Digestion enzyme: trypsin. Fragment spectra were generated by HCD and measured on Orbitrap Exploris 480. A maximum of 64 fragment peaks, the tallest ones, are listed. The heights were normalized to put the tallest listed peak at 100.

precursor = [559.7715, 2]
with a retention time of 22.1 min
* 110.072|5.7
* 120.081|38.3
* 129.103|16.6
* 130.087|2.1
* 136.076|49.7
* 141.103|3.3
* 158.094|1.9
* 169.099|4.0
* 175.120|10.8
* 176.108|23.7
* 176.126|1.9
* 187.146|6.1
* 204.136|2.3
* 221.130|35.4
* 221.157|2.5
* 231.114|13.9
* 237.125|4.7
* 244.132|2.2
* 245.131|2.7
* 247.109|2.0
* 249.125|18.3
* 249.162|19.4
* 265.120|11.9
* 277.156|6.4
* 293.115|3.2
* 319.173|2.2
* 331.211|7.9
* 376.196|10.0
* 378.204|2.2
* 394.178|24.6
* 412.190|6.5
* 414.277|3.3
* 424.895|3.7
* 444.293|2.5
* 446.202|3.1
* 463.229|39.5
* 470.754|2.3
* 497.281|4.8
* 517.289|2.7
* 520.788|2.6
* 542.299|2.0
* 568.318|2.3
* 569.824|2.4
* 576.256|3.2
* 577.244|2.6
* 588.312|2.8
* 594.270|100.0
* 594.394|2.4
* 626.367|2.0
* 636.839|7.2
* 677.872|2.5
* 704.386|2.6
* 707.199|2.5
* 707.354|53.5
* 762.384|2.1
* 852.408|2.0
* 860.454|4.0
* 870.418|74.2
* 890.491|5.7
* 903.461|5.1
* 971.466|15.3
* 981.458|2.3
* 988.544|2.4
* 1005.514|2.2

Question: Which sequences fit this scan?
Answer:
1) FTYIMSGGSR | 0.99

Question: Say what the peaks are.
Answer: 175.120 y1, 319.173 y3, 376.196 y4, 463.229 y5, 594.270 y6, 707.354 y7, 870.418 y8, 971.466 y9, 249.125 b2, 412.190 b3, 158.094 y1-NH3, 446.202 y5-NH3, 576.256 y6-H2O, 577.244 y6-NH3, 852.408 y8-H2O, 231.114 b2-H2O, 394.178 b3-H2O, 221.130 a2, 237.125 int(TY-CO), 247.109 int(TY-H2O), 249.162 int(YI-CO), 265.120 int(TY), 277.156 int(YI), 378.204 int(TYI), 120.081 imm F, 136.076 imm Y, 176.126 y1 iso1

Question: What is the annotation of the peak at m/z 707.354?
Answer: What appears at m/z 707.354 is y7, namely the last 7 residues (IMSGGSR), charge 1+.

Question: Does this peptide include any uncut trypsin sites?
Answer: None.

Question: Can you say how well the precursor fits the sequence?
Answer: Taking 559.7686 as the calculated m/z, the error equals +5.2 ppm.

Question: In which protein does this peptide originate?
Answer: Penicillin-binding protein activator LpoB (C3Y92_18440, A0A4P6HUF1, Solidesulfovibrio carbinolicus), residues 128 to 137.